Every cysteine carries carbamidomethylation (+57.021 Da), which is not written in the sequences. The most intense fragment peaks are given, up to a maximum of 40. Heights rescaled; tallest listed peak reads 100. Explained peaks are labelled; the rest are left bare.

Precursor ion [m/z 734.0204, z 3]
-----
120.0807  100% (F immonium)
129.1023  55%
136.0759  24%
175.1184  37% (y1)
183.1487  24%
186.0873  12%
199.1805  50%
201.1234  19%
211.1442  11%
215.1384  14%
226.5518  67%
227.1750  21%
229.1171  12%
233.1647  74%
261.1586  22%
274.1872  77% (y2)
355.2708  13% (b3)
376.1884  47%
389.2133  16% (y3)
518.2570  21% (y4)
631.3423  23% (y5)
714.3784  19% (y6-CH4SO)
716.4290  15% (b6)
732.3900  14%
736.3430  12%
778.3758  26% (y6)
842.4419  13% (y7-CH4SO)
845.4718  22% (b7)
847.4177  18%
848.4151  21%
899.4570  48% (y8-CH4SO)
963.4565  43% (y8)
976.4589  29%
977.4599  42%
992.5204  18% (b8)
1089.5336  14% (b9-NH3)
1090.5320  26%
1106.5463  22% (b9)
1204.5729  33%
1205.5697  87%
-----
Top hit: KLIFDVEM[Oxidation]NMGQM[Oxidation]LEDVR
Confidence: fairly confident, 95%
PTMs: oxidation on M8 and oxidation on M13
From protein: 2-oxoacid:ferredoxin oxidoreductase, alpha subunit (Ferpe_0349, H9UAE7)
Taxon: Fervidobacterium pennivorans
Probable second peptide in the scan: FIDIEDSEEVLR/2 at m/z 732.86, with b2 at 261.1586 | b3 at 376.1884 | y6 at 732.3900 | y7 at 847.4177 | y8 at 976.4589 | y10 at 1204.5729

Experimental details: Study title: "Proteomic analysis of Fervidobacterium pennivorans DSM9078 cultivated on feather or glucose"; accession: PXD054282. Biological source: Fervidobacterium pennivorans DSM 9078. The protease here was trypsin. MS/MS acquired on Orbitrap Exploris 480.